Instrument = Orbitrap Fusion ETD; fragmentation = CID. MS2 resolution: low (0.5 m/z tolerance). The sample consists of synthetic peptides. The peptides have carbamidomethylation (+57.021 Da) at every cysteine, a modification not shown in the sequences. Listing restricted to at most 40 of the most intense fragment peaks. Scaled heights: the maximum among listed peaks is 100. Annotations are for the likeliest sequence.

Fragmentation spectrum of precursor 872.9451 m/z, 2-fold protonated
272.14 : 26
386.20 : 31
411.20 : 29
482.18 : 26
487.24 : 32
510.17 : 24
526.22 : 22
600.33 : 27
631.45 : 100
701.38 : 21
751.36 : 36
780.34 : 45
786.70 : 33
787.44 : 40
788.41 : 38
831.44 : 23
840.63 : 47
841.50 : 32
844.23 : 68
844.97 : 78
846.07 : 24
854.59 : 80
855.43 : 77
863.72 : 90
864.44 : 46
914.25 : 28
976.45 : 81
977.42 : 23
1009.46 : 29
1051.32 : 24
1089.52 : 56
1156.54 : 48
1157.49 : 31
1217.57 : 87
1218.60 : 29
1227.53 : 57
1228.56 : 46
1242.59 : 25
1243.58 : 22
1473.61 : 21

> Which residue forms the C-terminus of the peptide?
The residue is arginine (R).

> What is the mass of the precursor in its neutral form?
1743.876 Da = 2 × (m/z − 1.00728).

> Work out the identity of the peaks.
272.14	y2 +PR
386.20	y3 +N
487.24	y4 +T
600.33	y5 +L
701.38	y6 +T
788.41	y7 +S
976.45	y9 +TS
1089.52	y10 +L
1217.57	y11 +Q
1473.61	b14
411.20	b4-H2O
510.17	b5-H2O
751.36	b7-H2O
863.72	prec-H2O^2
977.42	y9 M+1
1218.60	y11 M+1

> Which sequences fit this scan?
EQNGVQLTSSTLTNPR (confident)

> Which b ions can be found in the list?
b14.

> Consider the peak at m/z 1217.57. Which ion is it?
Ion: y11. m/z: 1217.57. Corresponds to the last 11 residues (QLTSSTLTNPR), charge 1+.

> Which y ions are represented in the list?
y2, y3, y4, y5, y6, y7, y9, y10 and y11.